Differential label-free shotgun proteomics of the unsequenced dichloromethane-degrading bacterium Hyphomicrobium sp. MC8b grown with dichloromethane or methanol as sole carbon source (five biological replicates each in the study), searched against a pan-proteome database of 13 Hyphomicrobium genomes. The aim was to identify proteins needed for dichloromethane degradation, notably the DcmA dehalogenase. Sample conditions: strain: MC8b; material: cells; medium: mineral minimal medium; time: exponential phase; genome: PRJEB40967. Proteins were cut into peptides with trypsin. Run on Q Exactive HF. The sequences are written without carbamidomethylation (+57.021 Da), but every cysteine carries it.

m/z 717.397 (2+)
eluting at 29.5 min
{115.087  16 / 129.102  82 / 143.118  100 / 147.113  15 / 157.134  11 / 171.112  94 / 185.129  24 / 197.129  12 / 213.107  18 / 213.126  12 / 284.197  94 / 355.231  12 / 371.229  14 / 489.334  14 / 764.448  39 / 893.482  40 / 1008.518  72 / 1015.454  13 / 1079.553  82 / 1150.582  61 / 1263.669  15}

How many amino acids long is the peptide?
14 amino acid residues.

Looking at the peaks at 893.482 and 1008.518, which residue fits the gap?
Observed difference: 115.036. Matching residue: aspartate (D). Residue mass: 115.027.

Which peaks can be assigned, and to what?
y1	147.113
y4	489.334
y7	764.448
y8	893.482
y9	1008.518
y10	1079.553
y11	1150.582
y12	1263.669
b2	171.112
b3	284.197
b4	355.231
y1-H2O	129.102
a2	143.118
internal-LA-CO	157.134
internal-LA	185.129

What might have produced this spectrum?
GILAADESTSTIKK, confident, 99%

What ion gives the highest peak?
The ion at m/z 143.118 is a2, corresponding to the first 2 residues (GI), charge 1+, minus CO.